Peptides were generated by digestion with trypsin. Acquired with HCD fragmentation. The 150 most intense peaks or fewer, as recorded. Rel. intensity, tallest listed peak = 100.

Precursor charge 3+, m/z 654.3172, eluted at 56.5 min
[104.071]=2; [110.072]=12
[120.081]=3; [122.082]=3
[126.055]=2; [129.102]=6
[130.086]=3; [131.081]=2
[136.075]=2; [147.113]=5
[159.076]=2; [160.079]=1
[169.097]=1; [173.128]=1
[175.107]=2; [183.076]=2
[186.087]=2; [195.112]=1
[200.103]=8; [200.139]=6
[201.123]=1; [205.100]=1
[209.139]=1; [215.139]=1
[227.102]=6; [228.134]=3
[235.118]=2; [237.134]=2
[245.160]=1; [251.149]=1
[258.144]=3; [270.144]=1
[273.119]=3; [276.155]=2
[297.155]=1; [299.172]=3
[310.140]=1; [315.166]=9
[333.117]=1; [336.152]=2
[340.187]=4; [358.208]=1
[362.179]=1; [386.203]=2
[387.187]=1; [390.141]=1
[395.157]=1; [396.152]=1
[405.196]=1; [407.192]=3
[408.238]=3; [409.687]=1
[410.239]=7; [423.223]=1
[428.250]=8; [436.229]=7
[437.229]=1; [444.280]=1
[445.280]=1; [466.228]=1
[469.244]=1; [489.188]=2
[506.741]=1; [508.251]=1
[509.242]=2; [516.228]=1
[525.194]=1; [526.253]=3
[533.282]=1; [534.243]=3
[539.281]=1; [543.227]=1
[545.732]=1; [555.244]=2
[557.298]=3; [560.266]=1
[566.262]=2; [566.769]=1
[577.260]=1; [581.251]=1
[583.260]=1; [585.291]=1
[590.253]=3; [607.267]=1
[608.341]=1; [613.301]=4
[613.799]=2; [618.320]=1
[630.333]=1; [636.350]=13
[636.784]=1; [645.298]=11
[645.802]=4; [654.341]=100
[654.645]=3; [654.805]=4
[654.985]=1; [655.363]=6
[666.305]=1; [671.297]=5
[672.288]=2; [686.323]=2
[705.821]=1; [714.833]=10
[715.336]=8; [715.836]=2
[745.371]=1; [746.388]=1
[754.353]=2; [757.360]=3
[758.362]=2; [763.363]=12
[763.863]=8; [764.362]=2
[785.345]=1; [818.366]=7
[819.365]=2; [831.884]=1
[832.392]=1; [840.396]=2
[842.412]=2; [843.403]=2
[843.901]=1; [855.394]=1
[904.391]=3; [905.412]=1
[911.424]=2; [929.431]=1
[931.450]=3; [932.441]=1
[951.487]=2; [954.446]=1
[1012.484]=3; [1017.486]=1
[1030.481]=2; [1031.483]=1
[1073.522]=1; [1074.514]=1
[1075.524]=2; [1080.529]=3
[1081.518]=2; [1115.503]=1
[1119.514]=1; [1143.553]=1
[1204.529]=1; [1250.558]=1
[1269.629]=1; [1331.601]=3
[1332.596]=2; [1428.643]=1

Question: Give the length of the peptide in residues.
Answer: Peptide length = 17 residues.

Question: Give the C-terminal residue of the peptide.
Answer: It is lysine (K).

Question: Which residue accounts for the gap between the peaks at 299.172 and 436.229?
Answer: gap=137.057; residue=histidine (H); residue mass=137.059

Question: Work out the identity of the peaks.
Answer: [(147.113, "y1 +K"), (276.155, "y2 +E"), (405.196, "y3 +E"), (534.243, "y4 +E"), (671.297, "y5 +H"), (336.152, "y5++"), (818.366, "y6 +F"), (409.687, "y6++"), (931.450, "y7 +L"), (466.228, "y7++"), (1119.514, "y9 +ST"), (560.266, "y9++"), (1331.601, "y11 +PD"), (666.305, "y11++"), (1428.643, "y12 +P"), (714.833, "y12++"), (763.363, "y13++ +P"), (831.884, "y14++ +H"), (200.103, "b2 +AQ"), (299.172, "b3 +V"), (436.229, "b4 +H"), (533.282, "b5 +P"), (630.333, "b6 +P"), (842.412, "b8 +PD"), (1030.481, "b10 +ST"), (843.403, "b15++"), (129.102, "y1-H2O"), (130.086, "y1-NH3"), (258.144, "y2-H2O"), (387.187, "y3-H2O"), (516.228, "y4-H2O"), (705.821, "y12-H2O++"), (754.353, "y13-H2O++"), (183.076, "b2-NH3"), (613.301, "b6-NH3"), (911.424, "b9-H2O"), (1012.484, "b10-H2O"), (506.741, "b10-H2O++"), (195.112, "int. PP"), (200.139, "int. QV-CO"), (209.139, "int. VH-CO"), (215.139, "int. TL"), (228.134, "int. QV"), (235.118, "int. HP"), (237.134, "int. VH"), (310.140, "int. PPD"), (396.152, "int. HEE"), (407.192, "int. PPPD"), (525.194, "int. HEEE"), (110.072, "immonium H"), (120.081, "immonium F"), (437.229, "b4 isotope"), (715.336, "y12++ isotope"), (715.836, "y12++ 2nd isotope"), (763.863, "y13++ isotope"), (764.362, "y13++ 2nd isotope"), (819.365, "y6 isotope"), (832.392, "y14++ isotope"), (843.901, "b15++ isotope"), (1031.483, "b10 isotope"), (1332.596, "y11 isotope")]

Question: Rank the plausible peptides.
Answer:
#1 AQVHPPPDSTLFHEEEK, firm, 99%

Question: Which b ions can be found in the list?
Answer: b2, b3, b4, b5, b6, b8, b10 and b15.

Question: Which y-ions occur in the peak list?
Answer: y1, y2, y3, y4, y5, y6, y7, y9, y11, y12, y13 and y14.

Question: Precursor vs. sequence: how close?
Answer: Calculation gives m/z 654.3182, hence an error of -1.5 ppm.